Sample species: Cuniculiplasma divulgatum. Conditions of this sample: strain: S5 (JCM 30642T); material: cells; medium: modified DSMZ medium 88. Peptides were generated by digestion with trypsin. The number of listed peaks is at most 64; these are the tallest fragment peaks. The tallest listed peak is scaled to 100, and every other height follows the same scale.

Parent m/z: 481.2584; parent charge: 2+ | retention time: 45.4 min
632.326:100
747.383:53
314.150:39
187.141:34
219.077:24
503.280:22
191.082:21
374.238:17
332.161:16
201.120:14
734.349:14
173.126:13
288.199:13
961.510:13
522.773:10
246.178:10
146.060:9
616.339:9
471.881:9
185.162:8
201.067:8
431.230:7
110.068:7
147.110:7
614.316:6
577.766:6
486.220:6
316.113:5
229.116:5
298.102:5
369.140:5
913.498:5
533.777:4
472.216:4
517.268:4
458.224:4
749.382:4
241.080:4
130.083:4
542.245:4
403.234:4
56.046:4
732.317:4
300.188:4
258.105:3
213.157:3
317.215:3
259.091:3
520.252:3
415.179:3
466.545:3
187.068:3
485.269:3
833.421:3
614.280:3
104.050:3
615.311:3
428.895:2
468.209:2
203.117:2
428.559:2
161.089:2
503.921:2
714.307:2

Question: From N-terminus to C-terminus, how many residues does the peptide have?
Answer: 8 residues.

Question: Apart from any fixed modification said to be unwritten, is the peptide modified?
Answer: No, none.

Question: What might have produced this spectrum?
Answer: {"TIMVNDIR": "99%"}

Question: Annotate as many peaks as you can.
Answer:
187.141	a2
288.199	y2
403.234	y3
517.268	y4
616.339	y5
747.383	y6
961.510	p

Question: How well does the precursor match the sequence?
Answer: -4.2 ppm, based on a calculated m/z of 481.2604.